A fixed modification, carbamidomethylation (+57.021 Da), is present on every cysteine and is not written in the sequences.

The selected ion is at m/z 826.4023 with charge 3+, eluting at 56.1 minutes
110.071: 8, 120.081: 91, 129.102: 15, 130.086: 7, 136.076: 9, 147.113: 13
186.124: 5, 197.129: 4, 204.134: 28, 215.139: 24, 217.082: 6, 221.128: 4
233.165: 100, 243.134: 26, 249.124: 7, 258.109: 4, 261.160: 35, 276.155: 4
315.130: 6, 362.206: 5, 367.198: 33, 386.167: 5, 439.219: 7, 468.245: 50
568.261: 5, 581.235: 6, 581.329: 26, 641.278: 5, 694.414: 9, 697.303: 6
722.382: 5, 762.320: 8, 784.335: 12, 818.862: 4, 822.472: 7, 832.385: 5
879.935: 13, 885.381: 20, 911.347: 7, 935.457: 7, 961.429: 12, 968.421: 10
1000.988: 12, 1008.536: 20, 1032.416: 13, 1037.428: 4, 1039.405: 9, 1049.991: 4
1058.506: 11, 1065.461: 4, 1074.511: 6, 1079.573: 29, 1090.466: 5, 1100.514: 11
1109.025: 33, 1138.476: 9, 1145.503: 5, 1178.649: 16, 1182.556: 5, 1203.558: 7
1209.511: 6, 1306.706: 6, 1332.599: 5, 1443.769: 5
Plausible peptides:
* LFTDNQGEEHQVAGEQIITYGK 99%
Elemental formula: C108H165N29O38 | Monoisotopic mass: 2476.1870 Da | Error: -0.8 ppm | Neutral mass: 2476.185 Da | Peptide ends: one end was not made by the enzyme | Order not shown by the fragments: N5-Q6, G7-E9, G14-E15
Ion assignments:
110.071: 8 <immonium H>, 120.081: 91 <immonium F>, 129.102: 15 <y1-H2O>, 130.086: 7 <y1-NH3>, 136.076: 9 <immonium Y>, 147.113: 13 <y1>
186.124: 5 <y2-H2O>, 197.129: 4 <IT-H2O internal>, 204.134: 28 <y2>, 215.139: 24 <IT internal>, 217.082: 6 <TD internal>, 221.128: 4 <FT-CO internal>
233.165: 100 <a2>, 243.134: 26 <?>, 249.124: 7 <FT internal>, 258.109: 4 <EQ internal>, 261.160: 35 <b2>, 276.155: 4 <?>
315.130: 6 <QGE internal>, 362.206: 5 <b3>, 367.198: 33 <y3>, 386.167: 5 <AGEQ internal>, 439.219: 7 <?>, 468.245: 50 <y4>
568.261: 5 <?>, 581.235: 6 <?>, 581.329: 26 <y5>, 641.278: 5 <b11-H2O^2>, 694.414: 9 <y6>, 697.303: 6 <?>
722.382: 5 <y13^2>, 762.320: 8 <?>, 784.335: 12 <?>, 818.862: 4 <?>, 822.472: 7 <y7>, 832.385: 5 <?>
879.935: 13 <y16^2>, 885.381: 20 <?>, 911.347: 7 <?>, 935.457: 7 <y17-NH3^2>, 961.429: 12 <?>, 968.421: 10 <?>
1000.988: 12 <y18^2>, 1008.536: 20 <y9>, 1032.416: 13 <?>, 1037.428: 4 <?>, 1039.405: 9 <?>, 1049.991: 4 <y19-NH3^2>
1058.506: 11 <y19^2>, 1065.461: 4 <?>, 1074.511: 6 <?>, 1079.573: 29 <y10>, 1090.466: 5 <?>, 1100.514: 11 <y20-NH3^2>
1109.025: 33 <y20^2>, 1138.476: 9 <?>, 1145.503: 5 <?>, 1178.649: 16 <y11>, 1182.556: 5 <y21^2>, 1203.558: 7 <?>
1209.511: 6 <?>, 1306.706: 6 <y12>, 1332.599: 5 <?>, 1443.769: 5 <y13>

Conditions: Proteins were digested with trypsin. For these measurements the instrument was Orbitrap Exploris 480 and fragmentation was done by HCD.